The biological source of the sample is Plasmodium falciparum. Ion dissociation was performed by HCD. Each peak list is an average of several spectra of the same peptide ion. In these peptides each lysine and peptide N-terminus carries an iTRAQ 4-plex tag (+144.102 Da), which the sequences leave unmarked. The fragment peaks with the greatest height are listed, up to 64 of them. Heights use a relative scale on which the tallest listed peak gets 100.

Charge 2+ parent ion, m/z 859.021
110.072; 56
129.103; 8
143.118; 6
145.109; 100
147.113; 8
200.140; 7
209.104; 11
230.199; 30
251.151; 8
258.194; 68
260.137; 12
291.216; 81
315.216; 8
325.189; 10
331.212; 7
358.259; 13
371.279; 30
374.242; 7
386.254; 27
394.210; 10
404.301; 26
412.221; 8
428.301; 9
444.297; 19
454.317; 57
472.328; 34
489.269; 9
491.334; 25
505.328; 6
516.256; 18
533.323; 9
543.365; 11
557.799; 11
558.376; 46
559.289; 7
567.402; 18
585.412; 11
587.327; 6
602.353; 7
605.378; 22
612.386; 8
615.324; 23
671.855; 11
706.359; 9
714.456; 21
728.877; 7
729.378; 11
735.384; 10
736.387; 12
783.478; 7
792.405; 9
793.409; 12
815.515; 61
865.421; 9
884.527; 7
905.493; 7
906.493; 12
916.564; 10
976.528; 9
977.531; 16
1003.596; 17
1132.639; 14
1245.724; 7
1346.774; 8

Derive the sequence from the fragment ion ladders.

The neutral mass calculated from the precursor m/z 859.021 and charge 2+ is 1716.027 Da.

y ions, from the C-terminus, starting at water plus a proton (19.018):
y1 291.216: +272.198 = K(+144.10)
y2 404.301: +113.085 = L/I
y3 491.334: +87.033 = S
y4 605.378: +114.044 = N
y6 815.515: +210.137 = perhaps L/I + P (order unknown)
y7 916.564: +101.049 = T
y8 1003.596: +87.032 = S
y9 1132.639: +129.043 = E
y10 1245.724: +113.085 = L/I
y11 1346.774: +101.050 = T
Final y -> MH+: 370.26 = a mass that would fit L/I + L/I, after taking off the terminal +144.10

The b series is read from the N-terminus and starts from a proton (1.007):
b1 258.194: +257.187 = L/I with the terminal +144.10
b2 371.279: +113.085 = L/I
b3 472.328: +101.049 = T
b4 585.412: +113.084 = L/I
b5 714.456: +129.044 = E

Putting the steps together: LLTLEST[gap 210.137]NSLK. This is not a full sequence. Leu and Ile weigh the same, so both are written L.

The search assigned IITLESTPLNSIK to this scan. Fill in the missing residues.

210.137 Da is PL, whose residues add up to 210.137.
The peptide's calculated mass is 1716.028 Da.

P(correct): 99%
Fragment annotation: tag ion (145.109); y1 (291.216); b1 (258.194); y6 (815.515); b3-H2O (454.317); b3 (472.328); b2 (371.279); a1 (230.199); y2 (404.301); y3 (491.334); y4 (605.378); b5 (714.456); b4-H2O (567.402); y8 (1003.596); y9 (1132.639); b4 (585.412); internal PLN (325.189); y7 (916.564); y11 (1346.774); internal PLNS (412.221); b6-H2O (783.478); b7-H2O (884.527); y10 (1245.724)